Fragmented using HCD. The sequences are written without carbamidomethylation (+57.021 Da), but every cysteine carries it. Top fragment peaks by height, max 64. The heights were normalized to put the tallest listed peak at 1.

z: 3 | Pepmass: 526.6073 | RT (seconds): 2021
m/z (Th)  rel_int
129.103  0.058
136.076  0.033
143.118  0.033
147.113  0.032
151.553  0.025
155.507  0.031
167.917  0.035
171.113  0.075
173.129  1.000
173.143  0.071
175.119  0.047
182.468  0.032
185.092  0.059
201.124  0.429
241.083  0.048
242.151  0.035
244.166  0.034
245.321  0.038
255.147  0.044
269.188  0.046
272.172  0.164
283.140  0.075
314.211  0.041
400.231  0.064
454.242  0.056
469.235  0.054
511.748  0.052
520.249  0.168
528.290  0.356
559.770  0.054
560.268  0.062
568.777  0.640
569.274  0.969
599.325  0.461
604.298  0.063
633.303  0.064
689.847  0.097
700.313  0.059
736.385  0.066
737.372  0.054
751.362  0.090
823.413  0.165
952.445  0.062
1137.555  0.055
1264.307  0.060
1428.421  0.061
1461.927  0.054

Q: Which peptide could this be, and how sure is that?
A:
#1 SLLGAPSESHAGAQPR [99%]

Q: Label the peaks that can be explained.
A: 173.13 (a2+) | 568.78 (y11++) | 599.33 (y6+) | 201.12 (b2+) | 528.29 (y5+) | 520.25 (y10++) | 823.41 (y8+) | 272.17 (y2+) | 171.11 (int(LG)) | 736.39 (y7+) | 400.23 (y3+) | 604.30 (y12++) | 560.27 (y11-NH3++) | 185.09 (int(PS)) | 454.24 (y4-NH3+) | 559.77 (y11-H2O++) | 175.12 (y1+) | 255.15 (y2-NH3+) | 314.21 (b3+) | 242.15 (int(LGA)) | 143.12 (int(LG-CO))

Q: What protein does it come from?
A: Ras association domain-containing protein 7 (RASSF7, Q02833), residues 327 to 342.